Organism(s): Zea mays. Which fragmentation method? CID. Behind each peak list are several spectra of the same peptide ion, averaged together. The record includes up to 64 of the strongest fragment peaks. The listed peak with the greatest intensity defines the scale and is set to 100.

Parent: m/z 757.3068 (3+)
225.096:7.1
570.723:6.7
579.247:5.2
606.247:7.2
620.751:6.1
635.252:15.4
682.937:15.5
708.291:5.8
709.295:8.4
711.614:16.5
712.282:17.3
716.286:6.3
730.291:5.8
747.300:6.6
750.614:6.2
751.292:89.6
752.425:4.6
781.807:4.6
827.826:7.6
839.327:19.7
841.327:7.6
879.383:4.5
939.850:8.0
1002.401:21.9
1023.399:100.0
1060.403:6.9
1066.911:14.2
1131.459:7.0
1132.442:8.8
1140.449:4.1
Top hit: HSPMYNSNEAHYMEGESMR
Chance of being right: 99%
Mods: none | Molecular formula: C93H136N28O33S3 | Calculated mass: 2268.8987 Da | Explained intensity: 75% | Order not fixed by the main ion series: P3-Y5, S7-E9, G15-R19
Peak identities: y5 579.247 | y6 708.291 | y7 839.327 | y8 1002.401 | y14++ 827.826 | y17++ 1023.399 | y18++ 1066.911 | y18+++ 711.614 | b2 225.096 | b6 730.291 | b9 1060.403 | b10 1131.459 | b12++ 716.286 | b13++ 781.807 | b6-H2O 712.282 | precursor-H2O+++ 751.292